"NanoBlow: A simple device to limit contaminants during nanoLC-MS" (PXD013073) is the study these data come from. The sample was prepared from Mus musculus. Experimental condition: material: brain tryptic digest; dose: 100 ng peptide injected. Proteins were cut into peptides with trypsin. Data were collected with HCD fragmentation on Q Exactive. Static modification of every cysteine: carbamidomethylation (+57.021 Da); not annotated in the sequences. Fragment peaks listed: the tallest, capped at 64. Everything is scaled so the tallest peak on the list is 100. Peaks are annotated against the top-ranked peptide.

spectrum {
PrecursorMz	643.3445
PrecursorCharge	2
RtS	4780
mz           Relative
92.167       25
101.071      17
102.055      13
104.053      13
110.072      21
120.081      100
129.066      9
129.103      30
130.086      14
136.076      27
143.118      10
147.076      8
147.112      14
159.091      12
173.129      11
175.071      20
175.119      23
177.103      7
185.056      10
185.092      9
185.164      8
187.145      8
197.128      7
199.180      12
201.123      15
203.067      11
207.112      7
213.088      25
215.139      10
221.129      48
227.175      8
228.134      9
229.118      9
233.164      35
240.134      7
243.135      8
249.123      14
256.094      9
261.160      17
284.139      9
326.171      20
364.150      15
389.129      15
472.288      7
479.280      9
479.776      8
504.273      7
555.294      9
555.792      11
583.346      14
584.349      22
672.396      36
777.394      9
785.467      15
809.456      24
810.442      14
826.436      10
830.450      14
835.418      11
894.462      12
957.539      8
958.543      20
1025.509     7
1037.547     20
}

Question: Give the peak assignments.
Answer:
y(1)	175.119
y(7)	809.456
b(2)	249.123
b(3)	364.150
b(8)	835.418
a(2)	221.129
immonium F	120.081
immonium Y	136.076

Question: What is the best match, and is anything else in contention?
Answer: TFDLTAVSYLR
Estimated probability: 98%
Not ruled out: none in contention

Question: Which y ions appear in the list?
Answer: y1 and y7.

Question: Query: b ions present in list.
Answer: b2, b3 and b8.

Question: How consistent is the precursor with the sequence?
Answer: Referenced to the computed m/z of 643.3430, the error is +2.4 ppm.

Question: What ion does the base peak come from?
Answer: m/z 120.081 is due to immonium F, that is, the immonium ion of phenylalanine.